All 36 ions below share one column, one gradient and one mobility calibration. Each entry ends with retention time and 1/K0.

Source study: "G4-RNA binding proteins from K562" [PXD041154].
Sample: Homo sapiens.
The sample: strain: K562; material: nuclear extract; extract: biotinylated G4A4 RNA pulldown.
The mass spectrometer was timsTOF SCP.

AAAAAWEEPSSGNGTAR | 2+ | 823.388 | 17.0 min | 1.003
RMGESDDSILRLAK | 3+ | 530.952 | 20.8 min | 0.827
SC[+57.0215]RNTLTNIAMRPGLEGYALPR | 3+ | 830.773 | 27.3 min | 1.028
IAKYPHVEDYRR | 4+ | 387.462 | 12.9 min | 0.711
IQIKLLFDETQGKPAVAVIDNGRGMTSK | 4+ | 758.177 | 30.4 min | 1.006
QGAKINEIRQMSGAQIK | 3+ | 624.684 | 16.9 min | 0.905
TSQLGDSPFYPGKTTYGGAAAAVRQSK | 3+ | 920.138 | 22.4 min | 1.092
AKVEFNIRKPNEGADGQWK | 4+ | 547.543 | 18.2 min | 0.841
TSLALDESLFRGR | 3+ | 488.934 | 28.4 min | 0.790
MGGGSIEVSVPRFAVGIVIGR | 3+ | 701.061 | 38.3 min | 0.930
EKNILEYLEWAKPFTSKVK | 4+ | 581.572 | 36.5 min | 0.813
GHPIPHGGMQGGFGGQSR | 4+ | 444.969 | 13.2 min | 0.795
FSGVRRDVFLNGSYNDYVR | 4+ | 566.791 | 25.2 min | 0.856
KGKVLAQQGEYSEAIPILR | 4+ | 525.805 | 24.3 min | 0.840
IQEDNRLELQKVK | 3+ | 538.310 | 14.8 min | 0.816
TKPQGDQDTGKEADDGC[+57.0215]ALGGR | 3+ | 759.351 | 9.8 min | 0.941
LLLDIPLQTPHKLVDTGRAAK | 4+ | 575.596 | 27.4 min | 0.863
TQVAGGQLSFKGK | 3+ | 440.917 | 15.5 min | 0.783
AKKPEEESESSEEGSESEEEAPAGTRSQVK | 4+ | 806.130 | 9.6 min | 0.933
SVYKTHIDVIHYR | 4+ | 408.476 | 16.8 min | 0.729
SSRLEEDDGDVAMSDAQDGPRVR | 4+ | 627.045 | 17.4 min | 0.903
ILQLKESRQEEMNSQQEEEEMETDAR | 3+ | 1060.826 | 21.1 min | 1.054
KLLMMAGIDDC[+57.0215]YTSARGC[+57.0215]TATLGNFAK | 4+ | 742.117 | 30.6 min | 0.990
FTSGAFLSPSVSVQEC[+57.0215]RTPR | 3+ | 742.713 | 24.9 min | 0.995
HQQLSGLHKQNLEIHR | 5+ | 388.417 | 12.2 min | 0.710
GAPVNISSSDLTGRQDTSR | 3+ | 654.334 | 18.6 min | 0.853
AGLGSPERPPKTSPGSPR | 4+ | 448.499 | 10.9 min | 0.773
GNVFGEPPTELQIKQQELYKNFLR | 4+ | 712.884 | 33.8 min | 0.941
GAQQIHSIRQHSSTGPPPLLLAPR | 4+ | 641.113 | 19.3 min | 0.937
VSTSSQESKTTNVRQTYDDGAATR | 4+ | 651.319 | 11.7 min | 0.887
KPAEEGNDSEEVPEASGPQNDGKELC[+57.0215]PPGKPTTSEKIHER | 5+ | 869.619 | 14.3 min | 1.024
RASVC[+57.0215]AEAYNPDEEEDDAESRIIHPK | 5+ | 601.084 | 20.4 min | 0.858
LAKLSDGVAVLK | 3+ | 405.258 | 21.3 min | 0.774
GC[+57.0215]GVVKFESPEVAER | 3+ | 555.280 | 19.5 min | 0.830
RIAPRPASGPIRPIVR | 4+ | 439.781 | 13.3 min | 0.827
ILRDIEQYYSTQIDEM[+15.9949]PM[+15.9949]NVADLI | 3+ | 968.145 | 41.5 min | 1.000